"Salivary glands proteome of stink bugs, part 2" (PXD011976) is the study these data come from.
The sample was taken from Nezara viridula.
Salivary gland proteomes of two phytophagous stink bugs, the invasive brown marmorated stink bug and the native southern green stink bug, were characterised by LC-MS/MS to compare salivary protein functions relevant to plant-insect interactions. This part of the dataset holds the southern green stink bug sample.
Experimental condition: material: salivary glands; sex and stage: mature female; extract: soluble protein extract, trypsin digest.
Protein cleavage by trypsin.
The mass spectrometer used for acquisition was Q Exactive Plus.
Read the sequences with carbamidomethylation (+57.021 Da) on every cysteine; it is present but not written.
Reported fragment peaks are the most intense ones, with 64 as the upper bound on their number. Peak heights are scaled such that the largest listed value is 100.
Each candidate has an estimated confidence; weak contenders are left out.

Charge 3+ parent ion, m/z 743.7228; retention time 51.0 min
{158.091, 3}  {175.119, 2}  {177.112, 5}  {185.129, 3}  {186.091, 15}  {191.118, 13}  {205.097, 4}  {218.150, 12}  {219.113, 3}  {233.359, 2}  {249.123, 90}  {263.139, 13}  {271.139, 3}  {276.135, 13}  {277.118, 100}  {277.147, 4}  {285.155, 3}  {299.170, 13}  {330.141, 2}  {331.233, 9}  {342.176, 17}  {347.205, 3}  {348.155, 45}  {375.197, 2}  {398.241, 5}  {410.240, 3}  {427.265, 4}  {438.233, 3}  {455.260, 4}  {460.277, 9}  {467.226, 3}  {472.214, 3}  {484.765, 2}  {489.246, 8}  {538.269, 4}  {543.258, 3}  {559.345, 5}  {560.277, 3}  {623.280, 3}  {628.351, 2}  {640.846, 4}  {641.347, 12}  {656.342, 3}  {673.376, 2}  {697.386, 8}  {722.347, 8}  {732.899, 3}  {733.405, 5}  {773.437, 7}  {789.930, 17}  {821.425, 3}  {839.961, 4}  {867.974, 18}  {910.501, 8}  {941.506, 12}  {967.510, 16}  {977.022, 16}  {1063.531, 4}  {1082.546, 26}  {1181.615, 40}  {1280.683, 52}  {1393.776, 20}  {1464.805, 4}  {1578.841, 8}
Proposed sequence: FEAFGVNAIVVDGHDVVELAK - almost certain
Mass error: -0.5 ppm
Matched intensity: 82%
From protein: transketolase (NEZAVI_LOCUS4462, A0A9P0EC84)
Species: Nezara viridula
Neutral mass: 2228.147 Da
Order not fixed by the main ion series: F1-E2, G5-V6, D15-V16, A20-K21
Ions assigned:
m/z 185.129: internal AI
m/z 191.118: internal AF-CO
m/z 205.097: internal FG
m/z 218.150: y2
m/z 219.113: internal AF
m/z 249.123: a2
m/z 271.139: internal GVN
m/z 276.135: internal AFG
m/z 277.118: b2
m/z 285.155: internal VNA
m/z 299.170: internal NAI
m/z 330.141: b3-H2O
m/z 331.233: y3
m/z 342.176: internal GVNA
m/z 348.155: b3
m/z 398.241: internal VNAI
m/z 460.277: y4
m/z 559.345: y5
m/z 640.846: y12^2
m/z 697.386: y13^2
m/z 732.899: y14^2
m/z 733.405: y14^2+i
m/z 773.437: y7
m/z 789.930: y15^2
m/z 867.974: y17^2
m/z 910.501: y8
m/z 941.506: y18^2
m/z 967.510: y9
m/z 977.022: y19^2
m/z 1082.546: y10
m/z 1181.615: y11
m/z 1280.683: y12
m/z 1393.776: y13
m/z 1464.805: y14
m/z 1578.841: y15